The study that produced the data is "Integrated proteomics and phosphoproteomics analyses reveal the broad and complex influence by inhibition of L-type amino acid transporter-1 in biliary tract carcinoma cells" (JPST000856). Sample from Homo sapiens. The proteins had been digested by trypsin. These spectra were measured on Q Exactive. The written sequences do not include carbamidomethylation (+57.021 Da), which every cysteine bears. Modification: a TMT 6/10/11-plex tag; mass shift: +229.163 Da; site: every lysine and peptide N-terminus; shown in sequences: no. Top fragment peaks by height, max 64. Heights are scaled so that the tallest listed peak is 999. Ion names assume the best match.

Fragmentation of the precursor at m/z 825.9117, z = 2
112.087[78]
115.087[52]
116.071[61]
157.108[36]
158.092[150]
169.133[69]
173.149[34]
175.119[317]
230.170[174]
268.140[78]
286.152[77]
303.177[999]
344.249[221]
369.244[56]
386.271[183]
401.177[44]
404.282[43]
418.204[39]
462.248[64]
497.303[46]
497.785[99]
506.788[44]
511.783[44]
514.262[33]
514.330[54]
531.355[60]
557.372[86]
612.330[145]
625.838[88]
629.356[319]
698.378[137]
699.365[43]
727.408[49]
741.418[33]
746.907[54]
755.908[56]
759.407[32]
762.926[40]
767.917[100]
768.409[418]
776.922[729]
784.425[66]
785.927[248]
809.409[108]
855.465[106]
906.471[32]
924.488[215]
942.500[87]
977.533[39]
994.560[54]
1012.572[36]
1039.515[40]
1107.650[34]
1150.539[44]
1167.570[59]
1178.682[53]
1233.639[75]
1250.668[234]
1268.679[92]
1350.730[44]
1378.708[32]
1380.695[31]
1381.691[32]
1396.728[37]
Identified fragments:
112.087  imm. R-NH3
157.108  y1-H2O
158.092  y1-NH3
175.119  y1
230.170  whole tag
286.152  y3-NH3
303.177  y3
386.271  b1
401.177  y4-NH3
418.204  y4
462.248  b7-H3PO4++
497.303  b2-NH3
511.783  b8-H3PO4++
514.262  y5-NH3
514.330  b2
612.330  b3-NH3
625.838  b10-H3PO4++
629.356  b3
698.378  b4-H3PO4
727.408  y7
776.922  precursor-H3PO4++
784.425  y8
855.465  y9
924.488  y10-H3PO4
1039.515  y11-H3PO4
1167.570  y12-H3PO4
1250.668  b10-H3PO4
Best hit: RQDS[+79.9663]AGPVLDGAR
Confidence: near certain
Molecular formula: C62[13C]4H113N21[15N]O25P | Monoisotopic mass: 1649.8089 Da | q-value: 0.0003 | Organism: Homo sapiens | Measured neutral mass: 1649.809 Da